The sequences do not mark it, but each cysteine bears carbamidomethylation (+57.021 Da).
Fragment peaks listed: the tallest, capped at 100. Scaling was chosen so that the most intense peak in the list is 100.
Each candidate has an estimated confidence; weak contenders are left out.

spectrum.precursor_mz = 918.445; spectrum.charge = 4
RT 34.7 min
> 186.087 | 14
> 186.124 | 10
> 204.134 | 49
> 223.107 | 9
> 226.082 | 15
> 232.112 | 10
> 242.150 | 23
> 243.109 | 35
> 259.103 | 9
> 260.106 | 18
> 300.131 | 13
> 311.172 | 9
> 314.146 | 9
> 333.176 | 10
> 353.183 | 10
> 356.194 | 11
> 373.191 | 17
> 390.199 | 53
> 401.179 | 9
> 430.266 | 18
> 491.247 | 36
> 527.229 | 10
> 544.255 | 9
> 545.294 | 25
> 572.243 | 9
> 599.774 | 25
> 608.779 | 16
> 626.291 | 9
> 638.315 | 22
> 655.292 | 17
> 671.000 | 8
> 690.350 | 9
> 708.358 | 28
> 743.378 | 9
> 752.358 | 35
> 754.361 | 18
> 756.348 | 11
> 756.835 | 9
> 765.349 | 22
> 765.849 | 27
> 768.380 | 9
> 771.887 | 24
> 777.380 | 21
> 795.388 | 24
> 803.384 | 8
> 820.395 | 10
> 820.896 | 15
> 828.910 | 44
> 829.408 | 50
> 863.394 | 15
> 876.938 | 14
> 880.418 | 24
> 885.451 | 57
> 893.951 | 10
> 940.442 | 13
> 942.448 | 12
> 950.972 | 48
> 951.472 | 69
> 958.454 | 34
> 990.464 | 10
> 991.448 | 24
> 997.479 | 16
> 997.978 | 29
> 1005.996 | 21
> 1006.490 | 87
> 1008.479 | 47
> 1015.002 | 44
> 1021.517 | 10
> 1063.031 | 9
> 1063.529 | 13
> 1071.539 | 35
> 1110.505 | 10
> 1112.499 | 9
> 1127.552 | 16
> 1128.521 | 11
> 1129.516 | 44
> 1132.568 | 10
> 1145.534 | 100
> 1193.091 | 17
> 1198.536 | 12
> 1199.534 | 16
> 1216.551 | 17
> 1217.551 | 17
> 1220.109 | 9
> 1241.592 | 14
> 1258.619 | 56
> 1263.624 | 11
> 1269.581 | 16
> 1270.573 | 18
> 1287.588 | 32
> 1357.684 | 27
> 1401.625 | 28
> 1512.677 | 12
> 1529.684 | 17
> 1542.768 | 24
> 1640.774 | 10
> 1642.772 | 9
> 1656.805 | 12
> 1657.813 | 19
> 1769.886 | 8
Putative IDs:
1. KTTVDYSYGNSANQIQMLNGQVLHQQNFTGEGK - 99%
Formula: C157H244N46O54S
Monoisotopic mass: 3669.7482 Da
Matched intensity: 85%
Bonds covered: 27 of 32
Species: Flavobacterium johnsoniae
Measured neutral mass: 3669.751 Da
Specificity: one end was not made by the enzyme
Order taken from the database: K1-V4, G9-N10, G32-K33
Annotated peaks:
186.09  internal-AN
186.12  y2-H2O
204.13  y2
232.11  internal-QM-CO
242.15  internal-QI
243.11  internal-NQ
259.10  internal-GNS
260.11  internal-QM
300.13  internal-NGQ
314.15  internal-ANQ
333.18  y3
356.19  internal-NQI
373.19  internal-IQM
390.20  y4
401.18  internal-SANQ
430.27  b4
491.25  y5
545.29  b5
599.77  b11-H2O²⁺
608.78  b11²⁺
638.32  y6
690.35  b6-H2O
708.36  b6
743.38  y13²⁺
752.36  y7
756.35  b14-H2O²⁺
756.84  b14-NH3²⁺
765.35  b14²⁺
765.85  b14²⁺ isotope
771.89  y14²⁺
777.38  b7-H2O
795.39  b7
820.40  y15-NH3²⁺
820.90  y15-NH3²⁺ isotope
828.91  y15²⁺
829.41  y15²⁺ isotope
863.39  y8-NH3
876.94  y16-NH3²⁺
880.42  y8
885.45  y16²⁺
940.44  b8-H2O
950.97  y17²⁺
951.47  y17²⁺ isotope
958.45  b8
990.46  y9-H2O
991.45  y9-NH3
1006.00  y18-H2O²⁺
1006.49  y18-NH3²⁺
1008.48  y9
1015.00  y18²⁺
1063.03  y19-NH3²⁺
1063.53  y19-NH3²⁺ isotope
1071.54  y19²⁺
1112.50  b10-NH3
1129.52  b10
1145.53  y10
1198.54  b11-H2O
1199.53  b11-NH3
1216.55  b11
1217.55  b11 isotope
1241.59  y11-NH3
1258.62  y11
1263.62  b23²⁺
1269.58  b12-H2O
1287.59  b12
1357.68  y12
1401.63  b13
1529.68  b14
1542.77  y14
1642.77  b15
1656.81  y15
1657.81  y15 isotope
1769.89  y16

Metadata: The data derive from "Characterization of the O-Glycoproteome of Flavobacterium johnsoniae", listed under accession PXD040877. Sample origin: Flavobacterium johnsoniae UW101. Sample conditions: strain: UW101; extract: SDS-PAGE gel bands, trypsin digest. Protease for the digest: trypsin. MS/MS acquired on Orbitrap Fusion Lumos.